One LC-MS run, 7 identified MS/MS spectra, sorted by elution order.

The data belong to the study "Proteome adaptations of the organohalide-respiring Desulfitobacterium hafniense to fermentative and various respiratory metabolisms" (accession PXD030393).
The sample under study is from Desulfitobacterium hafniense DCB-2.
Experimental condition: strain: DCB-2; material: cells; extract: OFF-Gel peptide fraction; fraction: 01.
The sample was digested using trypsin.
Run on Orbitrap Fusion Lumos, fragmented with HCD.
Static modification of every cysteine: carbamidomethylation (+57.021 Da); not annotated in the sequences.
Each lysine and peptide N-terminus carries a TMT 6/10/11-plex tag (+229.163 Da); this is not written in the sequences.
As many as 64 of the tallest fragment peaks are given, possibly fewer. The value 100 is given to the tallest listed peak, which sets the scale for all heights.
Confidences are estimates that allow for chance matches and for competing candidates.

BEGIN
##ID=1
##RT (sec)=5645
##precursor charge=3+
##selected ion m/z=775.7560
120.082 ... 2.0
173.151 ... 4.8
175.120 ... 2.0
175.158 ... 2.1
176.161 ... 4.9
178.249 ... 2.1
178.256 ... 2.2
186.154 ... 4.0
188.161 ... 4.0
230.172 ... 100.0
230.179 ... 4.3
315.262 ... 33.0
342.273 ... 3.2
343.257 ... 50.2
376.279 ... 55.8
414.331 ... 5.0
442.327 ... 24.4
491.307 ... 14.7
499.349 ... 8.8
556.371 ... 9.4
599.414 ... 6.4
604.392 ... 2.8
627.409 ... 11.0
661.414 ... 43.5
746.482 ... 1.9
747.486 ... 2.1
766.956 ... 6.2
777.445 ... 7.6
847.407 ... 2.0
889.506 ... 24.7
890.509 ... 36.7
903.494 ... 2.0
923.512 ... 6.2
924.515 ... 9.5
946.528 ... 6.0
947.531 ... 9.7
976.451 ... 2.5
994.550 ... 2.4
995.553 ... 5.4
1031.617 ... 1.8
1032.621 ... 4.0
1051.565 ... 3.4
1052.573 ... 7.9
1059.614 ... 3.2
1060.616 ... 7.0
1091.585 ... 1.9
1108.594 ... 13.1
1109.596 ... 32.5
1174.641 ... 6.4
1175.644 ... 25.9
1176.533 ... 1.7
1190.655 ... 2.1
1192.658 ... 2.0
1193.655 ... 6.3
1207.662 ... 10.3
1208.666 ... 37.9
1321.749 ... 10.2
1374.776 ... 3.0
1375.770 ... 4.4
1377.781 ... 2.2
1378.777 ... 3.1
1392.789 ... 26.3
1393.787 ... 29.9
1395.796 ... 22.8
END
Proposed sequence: DNTESAEEALVEIYKR, probability 0.90
Fragment annotation:
m/z 175.120: y1
m/z 847.407: b6
m/z 976.451: b7
m/z 1176.533: b9
m/z 230.172: whole tag

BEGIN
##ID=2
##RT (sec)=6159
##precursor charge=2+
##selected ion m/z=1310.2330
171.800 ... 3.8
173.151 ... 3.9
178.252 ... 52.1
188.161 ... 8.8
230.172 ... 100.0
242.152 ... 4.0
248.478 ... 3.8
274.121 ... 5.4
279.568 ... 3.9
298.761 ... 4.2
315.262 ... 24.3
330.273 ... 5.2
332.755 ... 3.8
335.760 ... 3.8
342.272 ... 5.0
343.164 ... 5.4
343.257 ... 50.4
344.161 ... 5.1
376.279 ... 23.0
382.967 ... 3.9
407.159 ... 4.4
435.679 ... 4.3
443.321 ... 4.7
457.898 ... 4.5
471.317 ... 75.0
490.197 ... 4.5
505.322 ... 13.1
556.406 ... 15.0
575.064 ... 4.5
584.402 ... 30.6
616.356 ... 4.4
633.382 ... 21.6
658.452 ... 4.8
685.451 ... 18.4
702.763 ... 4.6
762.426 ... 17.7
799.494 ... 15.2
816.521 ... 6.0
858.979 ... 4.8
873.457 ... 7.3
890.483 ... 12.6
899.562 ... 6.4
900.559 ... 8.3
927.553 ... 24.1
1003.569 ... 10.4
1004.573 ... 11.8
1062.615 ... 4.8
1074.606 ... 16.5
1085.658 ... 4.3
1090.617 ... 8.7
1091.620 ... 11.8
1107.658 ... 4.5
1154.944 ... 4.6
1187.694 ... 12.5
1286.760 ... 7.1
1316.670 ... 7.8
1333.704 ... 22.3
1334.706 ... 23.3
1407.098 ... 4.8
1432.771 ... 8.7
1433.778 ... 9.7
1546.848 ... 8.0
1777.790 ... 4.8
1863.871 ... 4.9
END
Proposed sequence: IQITNQYQDVLALQEQEK, probability 0.99
Fragment annotation:
m/z 376.279: y1
m/z 505.322: y2
m/z 633.382: y3
m/z 762.426: y4
m/z 890.483: y5
m/z 1003.569: y6
m/z 1074.606: y7
m/z 1187.694: y8
m/z 1286.760: y9
m/z 343.257: b1
m/z 471.317: b2
m/z 584.402: b3
m/z 685.451: b4
m/z 799.494: b5
m/z 927.553: b6
m/z 1090.617: b7
m/z 1333.704: b9
m/z 1432.771: b10
m/z 616.356: y3-NH3
m/z 873.457: y5-NH3
m/z 1316.670: b9-NH3
m/z 315.262: a1
m/z 443.321: a2
m/z 556.406: a3
m/z 899.562: a6
m/z 242.152: internal-QI
m/z 343.164: internal-QDV
m/z 344.161: internal-TNQ
m/z 407.159: internal-YQD
m/z 230.172: whole tag
m/z 1004.573: y6 13C
m/z 1091.620: b7 13C
m/z 1334.706: b9 13C
m/z 1433.778: b10 13C

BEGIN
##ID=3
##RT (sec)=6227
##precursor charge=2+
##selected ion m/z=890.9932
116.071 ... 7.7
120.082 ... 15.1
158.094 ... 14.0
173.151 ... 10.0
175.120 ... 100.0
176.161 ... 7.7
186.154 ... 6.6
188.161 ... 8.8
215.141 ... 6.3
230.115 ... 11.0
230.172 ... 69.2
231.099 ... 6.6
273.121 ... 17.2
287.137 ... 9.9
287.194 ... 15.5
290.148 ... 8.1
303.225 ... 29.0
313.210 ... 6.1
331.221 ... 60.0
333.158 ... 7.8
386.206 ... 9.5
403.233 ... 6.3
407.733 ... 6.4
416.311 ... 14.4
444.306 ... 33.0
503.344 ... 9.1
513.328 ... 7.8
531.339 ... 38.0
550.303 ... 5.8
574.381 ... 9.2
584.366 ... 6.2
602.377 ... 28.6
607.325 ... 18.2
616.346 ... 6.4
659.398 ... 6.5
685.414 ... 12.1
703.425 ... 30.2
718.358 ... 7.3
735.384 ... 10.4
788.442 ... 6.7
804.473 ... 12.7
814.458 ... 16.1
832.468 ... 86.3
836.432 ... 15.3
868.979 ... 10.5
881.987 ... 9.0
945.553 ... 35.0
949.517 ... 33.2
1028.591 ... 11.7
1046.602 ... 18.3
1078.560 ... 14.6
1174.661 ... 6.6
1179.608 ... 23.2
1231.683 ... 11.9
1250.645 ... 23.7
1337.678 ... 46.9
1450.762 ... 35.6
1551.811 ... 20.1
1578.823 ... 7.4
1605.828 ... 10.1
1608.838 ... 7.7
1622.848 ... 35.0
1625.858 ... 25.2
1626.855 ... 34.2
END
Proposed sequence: TLSATELTQGFLDR, probability 0.99
Fragment annotation:
m/z 175.120: y1
m/z 290.148: y2
m/z 403.233: y3
m/z 550.303: y4
m/z 607.325: y5
m/z 735.384: y6
m/z 836.432: y7
m/z 949.517: y8
m/z 1078.560: y9
m/z 1179.608: y10
m/z 1250.645: y11
m/z 1337.678: y12
m/z 1450.762: y13
m/z 331.221: b1
m/z 444.306: b2
m/z 531.339: b3
m/z 602.377: b4
m/z 703.425: b5
m/z 832.468: b6
m/z 945.553: b7
m/z 1046.602: b8
m/z 1174.661: b9
m/z 1231.683: b10
m/z 158.094: y1-NH3
m/z 273.121: y2-NH3
m/z 386.206: y3-NH3
m/z 718.358: y6-NH3
m/z 513.328: b3-H2O
m/z 584.366: b4-H2O
m/z 685.414: b5-H2O
m/z 814.458: b6-H2O
m/z 1028.591: b8-H2O
m/z 303.225: a1
m/z 416.311: a2
m/z 503.344: a3
m/z 574.381: a4
m/z 804.473: a6
m/z 881.987: parent-H2O(2+)
m/z 215.141: internal-LT
m/z 230.115: internal-TQ
m/z 231.099: internal-TE
m/z 287.137: internal-TQG
m/z 333.158: internal-QGF
m/z 120.082: immonium F
m/z 230.172: whole tag

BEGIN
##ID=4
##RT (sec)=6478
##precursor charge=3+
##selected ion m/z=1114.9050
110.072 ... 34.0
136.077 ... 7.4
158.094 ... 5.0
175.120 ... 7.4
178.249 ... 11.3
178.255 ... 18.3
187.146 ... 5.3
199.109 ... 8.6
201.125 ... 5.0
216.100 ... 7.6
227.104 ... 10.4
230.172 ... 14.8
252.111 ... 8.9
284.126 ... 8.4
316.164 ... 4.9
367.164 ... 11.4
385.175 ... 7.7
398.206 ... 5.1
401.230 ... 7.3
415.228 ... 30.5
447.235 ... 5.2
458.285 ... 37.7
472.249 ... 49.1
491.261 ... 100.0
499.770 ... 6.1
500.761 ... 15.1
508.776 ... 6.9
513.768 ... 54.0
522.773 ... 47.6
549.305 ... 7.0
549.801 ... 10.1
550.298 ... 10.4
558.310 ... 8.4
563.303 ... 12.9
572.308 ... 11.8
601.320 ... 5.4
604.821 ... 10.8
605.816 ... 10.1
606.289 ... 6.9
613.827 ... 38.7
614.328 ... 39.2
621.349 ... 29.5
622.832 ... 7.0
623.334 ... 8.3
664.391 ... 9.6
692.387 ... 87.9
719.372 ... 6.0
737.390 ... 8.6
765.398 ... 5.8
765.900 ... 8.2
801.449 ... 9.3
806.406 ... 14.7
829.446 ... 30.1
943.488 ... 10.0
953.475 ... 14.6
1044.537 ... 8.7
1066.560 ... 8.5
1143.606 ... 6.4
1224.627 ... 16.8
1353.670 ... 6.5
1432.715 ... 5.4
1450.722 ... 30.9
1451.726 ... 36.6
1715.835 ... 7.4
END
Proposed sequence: IDYAHNTVTIDGVTYPEGTLFSIDGTTGR, probability 0.99
Fragment annotation:
m/z 175.120: y1
m/z 491.261: y5
m/z 606.289: y6
m/z 719.372: y7
m/z 806.406: y8
m/z 953.475: y9
m/z 1066.560: y10
m/z 1224.627: y12
m/z 1353.670: y13
m/z 1450.722: y14
m/z 458.285: b2
m/z 621.349: b3
m/z 692.387: b4
m/z 829.446: b5
m/z 415.228: b5(2+)
m/z 943.488: b6
m/z 472.249: b6(2+)
m/z 1044.537: b7
m/z 522.773: b7(2+)
m/z 1143.606: b8
m/z 572.308: b8(2+)
m/z 622.832: b9(2+)
m/z 765.398: b12(2+)
m/z 158.094: y1-NH3
m/z 316.164: y3-NH3
m/z 1432.715: y14-H2O
m/z 513.768: b7-H2O(2+)
m/z 563.303: b8-H2O(2+)
m/z 613.827: b9-H2O(2+)
m/z 664.391: a4
m/z 801.449: a5
m/z 199.109: internal-PE-CO
m/z 201.125: internal-TV
m/z 216.100: internal-NT
m/z 227.104: internal-PE
m/z 252.111: internal-HN
m/z 284.126: internal-PEG
m/z 385.175: internal-PEGT
m/z 110.072: immonium H
m/z 136.077: immonium Y
m/z 230.172: whole tag
m/z 614.328: b9-H2O(2+) 13C
m/z 623.334: b9(2+) 13C
m/z 765.900: b12(2+) 13C
m/z 1451.726: y14 13C

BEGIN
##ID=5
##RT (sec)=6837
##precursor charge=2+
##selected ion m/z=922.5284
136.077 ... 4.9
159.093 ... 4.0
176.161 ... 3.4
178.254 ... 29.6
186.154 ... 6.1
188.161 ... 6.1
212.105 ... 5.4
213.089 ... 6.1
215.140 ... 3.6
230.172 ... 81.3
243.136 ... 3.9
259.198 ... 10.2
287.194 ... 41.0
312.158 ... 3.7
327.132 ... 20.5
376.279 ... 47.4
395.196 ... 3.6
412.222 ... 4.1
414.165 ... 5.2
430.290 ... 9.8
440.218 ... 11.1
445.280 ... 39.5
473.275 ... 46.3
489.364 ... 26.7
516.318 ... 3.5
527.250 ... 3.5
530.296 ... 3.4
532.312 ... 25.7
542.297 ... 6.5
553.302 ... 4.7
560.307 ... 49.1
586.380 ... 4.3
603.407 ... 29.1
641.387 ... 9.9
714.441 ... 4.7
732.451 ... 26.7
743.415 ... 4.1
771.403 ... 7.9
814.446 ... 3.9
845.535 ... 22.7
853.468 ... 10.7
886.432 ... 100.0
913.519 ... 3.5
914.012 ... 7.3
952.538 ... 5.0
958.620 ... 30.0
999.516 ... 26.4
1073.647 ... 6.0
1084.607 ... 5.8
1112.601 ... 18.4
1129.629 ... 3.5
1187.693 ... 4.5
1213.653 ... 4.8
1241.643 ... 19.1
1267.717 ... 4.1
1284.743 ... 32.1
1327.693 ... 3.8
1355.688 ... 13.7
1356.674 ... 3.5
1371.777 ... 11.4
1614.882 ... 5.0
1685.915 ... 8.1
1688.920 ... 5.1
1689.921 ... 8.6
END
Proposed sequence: GWSPNDLLENLK, probability 0.99
Fragment annotation:
m/z 376.279: y1
m/z 489.364: y2
m/z 603.407: y3
m/z 732.451: y4
m/z 845.535: y5
m/z 958.620: y6
m/z 1073.647: y7
m/z 1187.693: y8
m/z 1284.743: y9
m/z 1371.777: y10
m/z 287.194: b1
m/z 473.275: b2
m/z 560.307: b3
m/z 771.403: b5
m/z 886.432: b6
m/z 999.516: b7
m/z 1112.601: b8
m/z 1241.643: b9
m/z 1355.688: b10
m/z 586.380: y3-NH3
m/z 714.441: y4-H2O
m/z 1267.717: y9-NH3
m/z 542.297: b3-H2O
m/z 259.198: a1
m/z 445.280: a2
m/z 532.312: a3
m/z 1084.607: a8
m/z 1213.653: a9
m/z 1327.693: a10
m/z 913.519: parent-H2O(2+)
m/z 914.012: parent-NH3(2+)
m/z 212.105: internal-PN
m/z 215.140: internal-LE-CO
m/z 243.136: internal-LE
m/z 327.132: internal-PND
m/z 414.165: internal-SPND
m/z 440.218: internal-PNDL
m/z 553.302: internal-PNDLL
m/z 159.093: immonium W
m/z 230.172: whole tag

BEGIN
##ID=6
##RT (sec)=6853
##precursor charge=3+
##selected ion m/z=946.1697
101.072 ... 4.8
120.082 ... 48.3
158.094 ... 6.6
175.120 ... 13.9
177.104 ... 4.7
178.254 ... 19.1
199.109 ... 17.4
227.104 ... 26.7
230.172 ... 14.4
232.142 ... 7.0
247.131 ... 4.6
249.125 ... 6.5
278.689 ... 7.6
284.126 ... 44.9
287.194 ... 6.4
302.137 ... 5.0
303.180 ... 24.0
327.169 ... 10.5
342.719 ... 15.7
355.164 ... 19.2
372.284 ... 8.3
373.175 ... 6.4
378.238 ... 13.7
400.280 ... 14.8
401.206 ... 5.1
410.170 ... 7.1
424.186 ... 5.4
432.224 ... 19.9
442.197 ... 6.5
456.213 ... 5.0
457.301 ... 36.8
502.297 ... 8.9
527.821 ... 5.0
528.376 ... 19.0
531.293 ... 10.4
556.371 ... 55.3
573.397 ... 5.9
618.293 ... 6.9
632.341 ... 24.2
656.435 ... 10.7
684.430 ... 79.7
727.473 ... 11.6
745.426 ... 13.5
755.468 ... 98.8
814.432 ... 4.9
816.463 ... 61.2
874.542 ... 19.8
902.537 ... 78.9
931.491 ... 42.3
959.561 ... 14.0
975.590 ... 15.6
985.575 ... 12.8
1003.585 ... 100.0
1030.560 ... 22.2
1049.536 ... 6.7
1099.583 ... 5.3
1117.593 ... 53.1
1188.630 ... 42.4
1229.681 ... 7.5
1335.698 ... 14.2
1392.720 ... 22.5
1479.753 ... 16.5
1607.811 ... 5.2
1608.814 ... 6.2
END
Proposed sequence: GIGVQAFTPEGASGFASVDALTVEAGR, probability 0.99
Fragment annotation:
m/z 175.120: y1
m/z 232.142: y2
m/z 303.180: y3
m/z 432.224: y4
m/z 531.293: y5
m/z 632.341: y6
m/z 745.426: y7
m/z 816.463: y8
m/z 931.491: y9
m/z 1030.560: y10
m/z 1117.593: y11
m/z 1188.630: y12
m/z 1335.698: y13
m/z 1392.720: y14
m/z 1479.753: y15
m/z 1607.811: y17
m/z 287.194: b1
m/z 400.280: b2
m/z 457.301: b3
m/z 556.371: b4
m/z 684.430: b5
m/z 755.468: b6
m/z 902.537: b7
m/z 1003.585: b8
m/z 1229.681: b10
m/z 158.094: y1-NH3
m/z 1099.583: y11-H2O
m/z 985.575: b8-H2O
m/z 372.284: a2
m/z 528.376: a4
m/z 656.435: a5
m/z 727.473: a6
m/z 874.542: a7
m/z 975.590: a8
m/z 199.109: internal-TP
m/z 227.104: internal-PE
m/z 249.125: internal-FT
m/z 284.126: internal-PEG
m/z 302.137: internal-SVD
m/z 355.164: internal-PEGA
m/z 373.175: internal-ASVD
m/z 401.206: internal-DALT
m/z 442.197: internal-PEGAS
m/z 101.072: immonium Q
m/z 120.082: immonium F
m/z 230.172: whole tag
m/z 1608.814: y17 13C

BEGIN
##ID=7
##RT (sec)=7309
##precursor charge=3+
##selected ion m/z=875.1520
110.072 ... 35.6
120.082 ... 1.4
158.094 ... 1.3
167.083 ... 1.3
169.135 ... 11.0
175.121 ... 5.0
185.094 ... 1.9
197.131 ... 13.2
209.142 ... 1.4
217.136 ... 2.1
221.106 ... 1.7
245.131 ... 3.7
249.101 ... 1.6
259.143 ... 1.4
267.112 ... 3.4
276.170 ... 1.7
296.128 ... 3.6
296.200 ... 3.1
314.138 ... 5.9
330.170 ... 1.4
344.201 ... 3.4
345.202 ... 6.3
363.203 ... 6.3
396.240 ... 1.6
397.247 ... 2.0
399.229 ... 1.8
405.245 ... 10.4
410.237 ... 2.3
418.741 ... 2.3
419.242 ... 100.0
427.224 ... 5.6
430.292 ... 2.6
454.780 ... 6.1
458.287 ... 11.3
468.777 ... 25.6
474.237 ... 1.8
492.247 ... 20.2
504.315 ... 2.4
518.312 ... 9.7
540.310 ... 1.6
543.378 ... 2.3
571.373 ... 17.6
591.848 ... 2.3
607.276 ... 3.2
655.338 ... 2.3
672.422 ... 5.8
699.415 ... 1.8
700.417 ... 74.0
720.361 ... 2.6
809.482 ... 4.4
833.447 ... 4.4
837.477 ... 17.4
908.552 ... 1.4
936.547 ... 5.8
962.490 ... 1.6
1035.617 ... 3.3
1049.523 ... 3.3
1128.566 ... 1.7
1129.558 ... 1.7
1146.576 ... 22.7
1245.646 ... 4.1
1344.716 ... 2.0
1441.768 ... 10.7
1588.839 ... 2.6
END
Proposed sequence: DLLEHVVFPVVPSELLDESTR, probability 0.99
Fragment annotation:
m/z 175.121: y1
m/z 276.170: y2
m/z 363.203: y3
m/z 492.247: y4
m/z 607.276: y5
m/z 720.361: y6
m/z 833.447: y7
m/z 962.490: y8
m/z 1049.523: y9
m/z 1146.576: y10
m/z 1245.646: y11
m/z 1344.716: y12
m/z 1441.768: y13
m/z 1588.839: y14
m/z 345.202: b1
m/z 458.287: b2
m/z 571.373: b3
m/z 700.417: b4
m/z 837.477: b5
m/z 419.242: b5(2+)
m/z 936.547: b6
m/z 468.777: b6(2+)
m/z 1035.617: b7
m/z 518.312: b7(2+)
m/z 591.848: b8(2+)
m/z 158.094: y1-NH3
m/z 259.143: y2-NH3
m/z 474.237: y4-H2O
m/z 1128.566: y10-H2O
m/z 1129.558: y10-NH3
m/z 410.237: b5-H2O(2+)
m/z 430.292: a2
m/z 543.378: a3
m/z 672.422: a4
m/z 809.482: a5
m/z 908.552: a6
m/z 167.083: internal-PS-H2O
m/z 169.135: internal-PV-CO
m/z 185.094: internal-PS
m/z 197.131: internal-PV
m/z 217.136: internal-FP-CO
m/z 245.131: internal-FP
m/z 249.101: internal-EH-H2O
m/z 267.112: internal-EH
m/z 296.128: internal-PSE-H2O
m/z 296.200: internal-PVV
m/z 314.138: internal-PSE
m/z 330.170: internal-SEL
m/z 344.201: internal-VFP
m/z 427.224: internal-PSEL
m/z 540.310: internal-PSELL
m/z 655.338: internal-PSELLD
m/z 110.072: immonium H
m/z 120.082: immonium F